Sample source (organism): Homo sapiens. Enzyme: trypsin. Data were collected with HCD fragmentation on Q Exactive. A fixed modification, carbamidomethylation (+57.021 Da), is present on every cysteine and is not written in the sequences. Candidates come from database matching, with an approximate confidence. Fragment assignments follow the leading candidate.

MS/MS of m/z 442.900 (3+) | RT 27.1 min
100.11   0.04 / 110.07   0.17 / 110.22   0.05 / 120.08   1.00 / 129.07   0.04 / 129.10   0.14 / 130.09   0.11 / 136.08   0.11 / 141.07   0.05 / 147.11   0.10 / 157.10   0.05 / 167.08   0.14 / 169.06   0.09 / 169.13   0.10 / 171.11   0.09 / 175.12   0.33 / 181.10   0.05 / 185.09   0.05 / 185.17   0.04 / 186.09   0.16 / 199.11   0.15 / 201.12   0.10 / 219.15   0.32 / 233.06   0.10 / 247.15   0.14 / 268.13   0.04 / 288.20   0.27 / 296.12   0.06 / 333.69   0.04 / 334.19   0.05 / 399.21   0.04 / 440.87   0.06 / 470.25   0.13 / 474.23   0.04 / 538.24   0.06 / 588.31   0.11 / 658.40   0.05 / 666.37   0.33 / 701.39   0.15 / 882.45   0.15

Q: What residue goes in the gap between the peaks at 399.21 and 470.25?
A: Observed difference: 71.04. Matching residue: alanine (A). Residue mass: 71.04.

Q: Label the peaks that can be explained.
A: y1 (175.12), y3 (399.21), y4 (470.25), y6 (666.37), y6^2 (333.69), y8 (882.45), b2 (247.15), a2 (219.15), internal PS-28 (157.10), internal PS-18 (167.08), internal VA (171.11), internal TP-18 (181.10), internal PS (185.09), internal TP (199.11), internal VT (201.12), imm(H) (110.07), imm(F) (120.08)

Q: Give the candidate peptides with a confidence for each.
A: FVTPSEPVAHSR - near certain, 99%

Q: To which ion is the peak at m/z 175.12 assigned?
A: m/z 175.12 corresponds to y1, i.e. the last residue (R), charge 1+.

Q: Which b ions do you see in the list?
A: b2.

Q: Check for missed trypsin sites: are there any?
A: Count: 0.